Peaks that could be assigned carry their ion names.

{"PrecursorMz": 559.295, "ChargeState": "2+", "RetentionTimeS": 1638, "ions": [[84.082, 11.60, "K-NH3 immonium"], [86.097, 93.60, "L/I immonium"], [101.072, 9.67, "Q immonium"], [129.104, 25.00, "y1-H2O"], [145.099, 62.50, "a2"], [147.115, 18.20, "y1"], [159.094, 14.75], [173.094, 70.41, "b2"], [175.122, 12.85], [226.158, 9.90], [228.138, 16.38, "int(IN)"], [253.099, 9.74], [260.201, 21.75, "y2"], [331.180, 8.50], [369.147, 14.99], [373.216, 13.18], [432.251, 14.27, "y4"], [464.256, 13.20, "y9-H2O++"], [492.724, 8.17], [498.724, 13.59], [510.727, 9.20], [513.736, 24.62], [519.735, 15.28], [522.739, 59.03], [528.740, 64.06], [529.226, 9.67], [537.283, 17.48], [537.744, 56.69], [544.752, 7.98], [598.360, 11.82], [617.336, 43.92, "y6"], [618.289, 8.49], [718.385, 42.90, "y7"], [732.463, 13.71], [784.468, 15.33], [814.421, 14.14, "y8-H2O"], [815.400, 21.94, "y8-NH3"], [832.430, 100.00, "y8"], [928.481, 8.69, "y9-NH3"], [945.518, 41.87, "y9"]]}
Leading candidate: TAINTGQGDLK, probability 99%
PTMs: none | Molecular formula: C46H80N14O18 | Calculated monoisotopic mass: 1116.5775 Da | Explained intensity: 60% | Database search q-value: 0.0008 | Observed mass: 1116.575 Da | Order not shown by the fragments: T1-A2, G6-Q7, G8-D9

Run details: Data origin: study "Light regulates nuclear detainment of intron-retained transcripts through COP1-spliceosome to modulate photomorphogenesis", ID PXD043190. The analysed material came from Arabidopsis thaliana. Sample conditions: genotype: DCS2 overexpression (YFP tag); treatment: immunoprecipitation bait DCS2 (YFP tag). Digestion: trypsin. Recorded with HCD fragmentation (instrument: Orbitrap Fusion).